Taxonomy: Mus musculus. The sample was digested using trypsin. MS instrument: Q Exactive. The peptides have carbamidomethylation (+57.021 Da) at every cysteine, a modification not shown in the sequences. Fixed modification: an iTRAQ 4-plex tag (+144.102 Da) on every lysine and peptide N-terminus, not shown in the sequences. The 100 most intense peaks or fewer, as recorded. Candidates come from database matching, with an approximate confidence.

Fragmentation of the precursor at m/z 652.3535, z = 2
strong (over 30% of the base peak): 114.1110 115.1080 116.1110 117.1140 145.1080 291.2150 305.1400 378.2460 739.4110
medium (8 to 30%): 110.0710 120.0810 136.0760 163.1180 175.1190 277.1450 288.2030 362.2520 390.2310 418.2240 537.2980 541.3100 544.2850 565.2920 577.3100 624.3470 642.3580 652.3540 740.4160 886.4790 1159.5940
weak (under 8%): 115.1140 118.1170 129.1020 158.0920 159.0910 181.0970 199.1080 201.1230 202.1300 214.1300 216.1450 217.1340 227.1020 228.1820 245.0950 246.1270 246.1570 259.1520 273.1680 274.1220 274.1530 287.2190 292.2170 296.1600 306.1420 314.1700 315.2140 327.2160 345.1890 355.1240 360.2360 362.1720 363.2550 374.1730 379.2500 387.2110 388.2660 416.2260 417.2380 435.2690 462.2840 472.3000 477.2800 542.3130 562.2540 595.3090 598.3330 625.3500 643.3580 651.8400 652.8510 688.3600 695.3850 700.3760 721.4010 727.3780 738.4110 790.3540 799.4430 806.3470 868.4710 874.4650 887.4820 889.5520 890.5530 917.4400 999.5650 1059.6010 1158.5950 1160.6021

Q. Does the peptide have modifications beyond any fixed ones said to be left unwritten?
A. No.

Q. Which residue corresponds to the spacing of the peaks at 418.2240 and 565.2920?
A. That is a gap of 147.0680, so it matches phenylalanine (F) (residue mass 147.0684).

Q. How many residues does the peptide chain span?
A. 8 residues in total.

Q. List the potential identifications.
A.
1) CIFPTYSK: 99%

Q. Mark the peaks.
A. 117.1140 reporter, 116.1110 reporter, 739.4110 y5, 305.1400 b1, 115.1080 reporter, 114.1110 reporter, 291.2150 y1, 378.2460 y2, 145.1080 intact tag, 418.2240 b2, 277.1450 a1, 541.3100 y3, 886.4790 y6, 652.3540 parent^2, 565.2920 b3, 740.4160 y5 M+1, 642.3580 y4, 537.2980 a3, 390.2310 a2, 136.0760 Imm-Y, 624.3470 y4-H2O, 120.0810 Imm-F, 721.4010 y5-H2O, 199.1080 internal PT, 887.4820 y6 M+1, 652.8510 parent^2 M+1, 999.5650 y7, 292.2170 y1 M+1, 306.1420 b1 M+1, 115.1140 reporter, 181.0970 internal PT-H2O, 360.2360 y2-H2O, 542.3130 y3 M+1, 379.2500 y2 M+1, 625.3500 y4-H2O M+1, 643.3580 y4 M+1, 362.1720 internal PTY, 118.1170 reporter M+1, 868.4710 y6-H2O

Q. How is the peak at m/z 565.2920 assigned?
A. Peak at m/z 565.2920, assigned b3: the first 3 residues (CIF), charge 1+.